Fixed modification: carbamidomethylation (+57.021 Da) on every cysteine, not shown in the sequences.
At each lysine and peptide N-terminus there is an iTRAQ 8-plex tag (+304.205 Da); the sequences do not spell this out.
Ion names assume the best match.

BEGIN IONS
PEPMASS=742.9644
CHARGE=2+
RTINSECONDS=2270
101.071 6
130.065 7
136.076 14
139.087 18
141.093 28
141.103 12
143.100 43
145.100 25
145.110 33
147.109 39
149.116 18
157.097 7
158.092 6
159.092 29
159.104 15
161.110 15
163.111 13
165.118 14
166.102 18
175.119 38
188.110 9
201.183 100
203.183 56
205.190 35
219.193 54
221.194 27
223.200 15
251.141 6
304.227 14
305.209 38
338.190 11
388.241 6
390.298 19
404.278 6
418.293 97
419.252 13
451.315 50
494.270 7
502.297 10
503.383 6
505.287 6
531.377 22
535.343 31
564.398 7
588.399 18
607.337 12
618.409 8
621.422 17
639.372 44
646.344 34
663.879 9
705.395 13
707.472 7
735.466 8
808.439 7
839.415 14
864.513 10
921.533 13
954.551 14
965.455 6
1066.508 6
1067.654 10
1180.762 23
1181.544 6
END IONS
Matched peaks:
305.209	whole tag
390.298	a1
418.293	b1
451.315	y1
503.383	a2
531.377	b2
564.398	y2
588.399	b3
621.422	y3
707.472	a4
735.466	b4
864.513	b5
921.533	b6
954.551	y6
Ranking:
  LLGFEGLK (secure)
Modifications: only the fixed ones; Cleavages seen: 7 of 7; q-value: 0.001; Taxon: Microcystis aeruginosa

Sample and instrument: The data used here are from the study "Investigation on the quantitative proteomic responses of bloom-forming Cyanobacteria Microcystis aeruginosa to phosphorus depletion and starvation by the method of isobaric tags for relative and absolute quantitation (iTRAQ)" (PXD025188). Sample: Microcystis aeruginosa. The sample: strain: FACHB-905; material: cells; medium: BG-11 with varied phosphorus; time: 7 days; mixed conditions: phosphorus 5.4 mg/L (2 replicates), 0.054 mg/L (3 replicates), 0 mg/L (3 replicates); fraction: SCX fraction 6. Peptides were produced with trypsin as the protease. Fragmentation by HCD; spectra measured on Q Exactive HF.